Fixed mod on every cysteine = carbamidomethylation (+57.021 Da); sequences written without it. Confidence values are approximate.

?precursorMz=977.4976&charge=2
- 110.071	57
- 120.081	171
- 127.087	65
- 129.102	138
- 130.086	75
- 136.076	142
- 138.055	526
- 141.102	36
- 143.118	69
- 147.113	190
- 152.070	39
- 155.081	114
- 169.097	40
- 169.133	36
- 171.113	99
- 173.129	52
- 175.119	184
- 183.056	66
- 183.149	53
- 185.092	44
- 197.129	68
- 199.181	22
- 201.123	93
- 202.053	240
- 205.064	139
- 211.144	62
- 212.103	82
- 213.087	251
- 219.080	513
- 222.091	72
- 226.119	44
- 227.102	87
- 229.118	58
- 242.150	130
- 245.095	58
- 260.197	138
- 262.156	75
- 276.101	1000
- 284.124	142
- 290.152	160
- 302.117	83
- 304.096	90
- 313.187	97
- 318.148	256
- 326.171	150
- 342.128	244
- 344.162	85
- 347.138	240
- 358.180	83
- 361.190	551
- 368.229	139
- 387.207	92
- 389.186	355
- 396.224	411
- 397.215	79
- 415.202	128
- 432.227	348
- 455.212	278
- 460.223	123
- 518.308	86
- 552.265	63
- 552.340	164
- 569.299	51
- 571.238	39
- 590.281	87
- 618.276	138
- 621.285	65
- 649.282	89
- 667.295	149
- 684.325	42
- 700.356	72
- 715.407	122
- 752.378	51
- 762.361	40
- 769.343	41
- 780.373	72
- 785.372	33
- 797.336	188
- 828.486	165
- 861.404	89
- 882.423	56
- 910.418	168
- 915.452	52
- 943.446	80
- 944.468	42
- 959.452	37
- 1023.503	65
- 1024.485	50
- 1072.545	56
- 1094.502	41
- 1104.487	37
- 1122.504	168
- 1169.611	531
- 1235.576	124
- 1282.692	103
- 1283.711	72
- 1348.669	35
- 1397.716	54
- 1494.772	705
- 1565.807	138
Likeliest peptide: no reliable match
Observed mass: 1952.981 Da

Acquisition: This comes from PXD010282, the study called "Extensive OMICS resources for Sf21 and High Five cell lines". Species listed for the study: Spodoptera frugiperda and Trichoplusia ni. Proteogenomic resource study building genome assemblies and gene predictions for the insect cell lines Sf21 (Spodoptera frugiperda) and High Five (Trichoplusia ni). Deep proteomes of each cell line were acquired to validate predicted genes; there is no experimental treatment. Sample details: strain: Sf21; material: cells; extract: tryptic peptides, high pH reversed-phase prefractionated; method: MaxQuant Andromeda peak list, HCD FTMS. Protease: trypsin. Peaks come from MaxQuant's processed lists, in which most multiply charged fragments are given as 1+.